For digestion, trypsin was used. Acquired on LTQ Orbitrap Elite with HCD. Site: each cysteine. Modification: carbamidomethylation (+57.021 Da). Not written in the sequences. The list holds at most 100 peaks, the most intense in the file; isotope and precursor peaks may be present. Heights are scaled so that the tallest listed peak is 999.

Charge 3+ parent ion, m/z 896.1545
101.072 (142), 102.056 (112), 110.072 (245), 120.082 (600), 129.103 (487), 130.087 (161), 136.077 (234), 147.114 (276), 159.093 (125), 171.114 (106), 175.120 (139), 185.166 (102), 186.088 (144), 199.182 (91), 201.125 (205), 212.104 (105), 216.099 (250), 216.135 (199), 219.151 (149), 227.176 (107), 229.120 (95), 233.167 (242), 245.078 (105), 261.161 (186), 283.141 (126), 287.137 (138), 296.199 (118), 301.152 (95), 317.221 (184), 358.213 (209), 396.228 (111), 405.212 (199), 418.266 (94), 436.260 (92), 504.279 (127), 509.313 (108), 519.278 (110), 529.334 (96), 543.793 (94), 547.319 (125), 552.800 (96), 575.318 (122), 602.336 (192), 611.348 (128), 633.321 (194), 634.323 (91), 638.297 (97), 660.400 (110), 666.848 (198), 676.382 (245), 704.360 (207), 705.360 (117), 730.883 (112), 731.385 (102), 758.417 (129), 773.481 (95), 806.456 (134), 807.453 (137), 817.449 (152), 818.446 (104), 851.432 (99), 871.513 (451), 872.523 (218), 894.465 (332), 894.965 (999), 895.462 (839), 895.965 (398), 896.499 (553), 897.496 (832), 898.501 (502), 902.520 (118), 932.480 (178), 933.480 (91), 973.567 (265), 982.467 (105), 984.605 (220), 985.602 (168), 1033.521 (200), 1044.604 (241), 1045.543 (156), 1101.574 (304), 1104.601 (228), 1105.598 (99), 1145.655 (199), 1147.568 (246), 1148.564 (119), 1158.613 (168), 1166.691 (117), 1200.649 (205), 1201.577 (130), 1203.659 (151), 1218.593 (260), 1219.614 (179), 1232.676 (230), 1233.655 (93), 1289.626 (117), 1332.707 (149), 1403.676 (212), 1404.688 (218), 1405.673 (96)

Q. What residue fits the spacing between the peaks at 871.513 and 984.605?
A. The difference is 113.092, which corresponds to leucine or isoleucine (L/I), residue mass 113.084.

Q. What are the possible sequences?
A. FISKPNAIILSVNAANTDLANSDGLK - 0.99

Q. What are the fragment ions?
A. y1 (147.114), y3 (317.221), y5 (519.278), y6 (633.321), y7 (704.360), y8 (817.449), y9 (932.480), y10 (1033.521), y11 (1147.568), y12 (1218.593), y13 (1289.626), y14 (1403.676), b2 (261.161), b7 (758.417), b8 (871.513), b8++ (436.260), b9 (984.605), y1-H2O (129.103), y1-NH3 (130.087), y12-NH3 (1201.577), b11-H2O (1166.691), a2 (233.167), internal PNA (283.141), internal ANT (287.137), internal SVN (301.152), internal PNAI (396.228), internal PNAII (509.313), imm(F) (120.082), y6 13C (634.323), y7 13C (705.360), y8 13C (818.446), b8 13C (872.523), y9 13C (933.480), b9 13C (985.602), y11 13C (1148.564), y14 13C (1404.688)

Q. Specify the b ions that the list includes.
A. b2, b7, b8 and b9.